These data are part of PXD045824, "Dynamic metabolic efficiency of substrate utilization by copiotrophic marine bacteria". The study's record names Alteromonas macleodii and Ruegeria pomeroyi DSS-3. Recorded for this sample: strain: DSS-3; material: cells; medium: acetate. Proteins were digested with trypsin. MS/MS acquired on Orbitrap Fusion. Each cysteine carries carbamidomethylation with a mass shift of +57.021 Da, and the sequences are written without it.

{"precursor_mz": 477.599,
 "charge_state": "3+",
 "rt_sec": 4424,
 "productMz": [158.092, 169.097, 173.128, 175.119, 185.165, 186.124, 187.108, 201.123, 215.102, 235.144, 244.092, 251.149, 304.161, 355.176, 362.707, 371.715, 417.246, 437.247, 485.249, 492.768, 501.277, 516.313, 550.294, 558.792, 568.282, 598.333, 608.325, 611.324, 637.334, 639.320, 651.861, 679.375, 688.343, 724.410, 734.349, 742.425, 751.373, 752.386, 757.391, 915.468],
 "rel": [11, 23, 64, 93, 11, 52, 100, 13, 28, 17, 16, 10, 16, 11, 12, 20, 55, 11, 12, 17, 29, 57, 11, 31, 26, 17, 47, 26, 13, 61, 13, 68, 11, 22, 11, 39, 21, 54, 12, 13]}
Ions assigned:
175.119 y1 +R
304.161 y2 +E
417.246 y3 +L
516.313 y4 +V
679.375 y5 +Y
651.861 y11²⁺
568.282 b6
639.320 b7 +A
915.468 b9 +IY
158.092 a3
611.324 a7
ID: GAGRPEAIYVLER
Reliability: high
Mods: none; Elemental formula: C63H103N19O19; Calculated mass: 1429.7678 Da; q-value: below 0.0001; Protein: Xanthine dehydrogenase family protein, large subunit (SPO3019, Q5LP33); Measured neutral mass: 1429.775 Da